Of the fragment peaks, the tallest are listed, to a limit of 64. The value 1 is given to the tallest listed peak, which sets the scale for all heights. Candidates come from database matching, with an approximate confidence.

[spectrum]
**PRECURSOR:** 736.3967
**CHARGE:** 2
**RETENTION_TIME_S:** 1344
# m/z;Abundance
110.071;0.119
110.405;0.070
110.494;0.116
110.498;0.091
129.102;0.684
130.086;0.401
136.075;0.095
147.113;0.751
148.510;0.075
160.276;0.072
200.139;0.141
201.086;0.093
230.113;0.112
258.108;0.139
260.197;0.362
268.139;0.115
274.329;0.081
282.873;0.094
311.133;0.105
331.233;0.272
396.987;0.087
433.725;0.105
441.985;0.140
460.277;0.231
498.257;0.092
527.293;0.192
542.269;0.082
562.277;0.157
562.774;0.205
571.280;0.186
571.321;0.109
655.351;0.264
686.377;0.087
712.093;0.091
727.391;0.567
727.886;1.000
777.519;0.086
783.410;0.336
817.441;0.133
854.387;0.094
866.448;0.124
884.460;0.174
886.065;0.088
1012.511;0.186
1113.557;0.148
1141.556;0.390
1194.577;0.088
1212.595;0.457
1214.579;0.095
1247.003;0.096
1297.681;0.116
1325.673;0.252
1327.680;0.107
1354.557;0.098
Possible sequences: {"QREIQQTQEALK": "confident, 99%"}
Modifications: none; Formula: C61H106N20O22; Calculated mass: 1470.7791 Da; Mass error: -0.1 ppm; Explained intensity: 77%; Backbone bonds with an ion: 8 of 11
Interpreted peaks:
- 129.102: y1-H2O
- 130.086: y1-NH3
- 147.113: y1
- 201.086: internal EA
- 230.113: internal QT
- 258.108: internal QE
- 260.197: y2
- 268.139: b2-NH3
- 331.233: y3
- 433.725: b7-H2O(2+)
- 460.277: y4
- 527.293: b4
- 562.277: b9-H2O(2+)
- 562.774: b9-NH3(2+)
- 571.280: b9(2+)
- 655.351: b5
- 727.391: precursor-H2O(2+)
- 727.886: precursor-NH3(2+)
- 783.410: b6
- 817.441: y7
- 866.448: b7-H2O
- 884.460: b7
- 1012.511: b8
- 1113.557: a9
- 1141.556: b9
- 1194.577: b10-H2O
- 1212.595: b10
- 1297.681: a11
- 1325.673: b11

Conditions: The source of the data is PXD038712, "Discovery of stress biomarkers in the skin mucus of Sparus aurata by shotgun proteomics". Organism(s): Sparus aurata. Conditions of this sample: material: skin mucus; treatment: hypoxia. Protease: trypsin. Spectra were acquired on Q Exactive.